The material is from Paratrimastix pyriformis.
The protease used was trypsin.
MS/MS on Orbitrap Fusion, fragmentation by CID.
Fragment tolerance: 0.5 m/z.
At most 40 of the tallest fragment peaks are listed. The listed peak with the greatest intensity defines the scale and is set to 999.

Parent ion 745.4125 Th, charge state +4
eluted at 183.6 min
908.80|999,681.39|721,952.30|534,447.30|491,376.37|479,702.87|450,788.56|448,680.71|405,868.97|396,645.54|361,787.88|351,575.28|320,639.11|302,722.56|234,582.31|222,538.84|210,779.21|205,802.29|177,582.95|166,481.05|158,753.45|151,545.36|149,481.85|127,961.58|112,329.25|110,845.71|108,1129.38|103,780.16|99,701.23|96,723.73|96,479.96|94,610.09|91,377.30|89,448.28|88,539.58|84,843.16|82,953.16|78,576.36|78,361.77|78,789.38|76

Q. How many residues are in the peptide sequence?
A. 25 residues in total.

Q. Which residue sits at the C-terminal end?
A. Lysine, i.e. K.

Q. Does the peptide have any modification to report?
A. Yes (a TMT 6/10/11-plex tag on the N-terminus and a TMT 6/10/11-plex tag on K25).

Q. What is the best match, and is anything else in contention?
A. [TMT6plex]-VPASAYSAIEAALTQLSDPAAFQAK[TMT6plex] [99%]

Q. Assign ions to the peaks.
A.
b16++: 908.80
b17++: 952.30
y2: 447.30
y1: 376.37
y11++: 702.87
b12++: 680.71
b11++: 645.54
b14++: 787.88
y3: 575.28
y10++: 639.11
y4: 722.56
y9++: 582.31
y8++: 538.84
b14-H2O++: 779.21
y12++: 753.45
b9++: 545.36
y7: 961.58
b1: 329.25
y14++: 845.71
b21++: 1129.38
y4 isotope: 723.73
b10++: 610.09
y1 isotope: 377.30
y2 isotope: 448.28
b15-H2O++: 843.16
y3 isotope: 576.36
y4++: 361.77

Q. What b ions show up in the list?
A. b1, b9, b10, b11, b12, b14, b16, b17 and b21.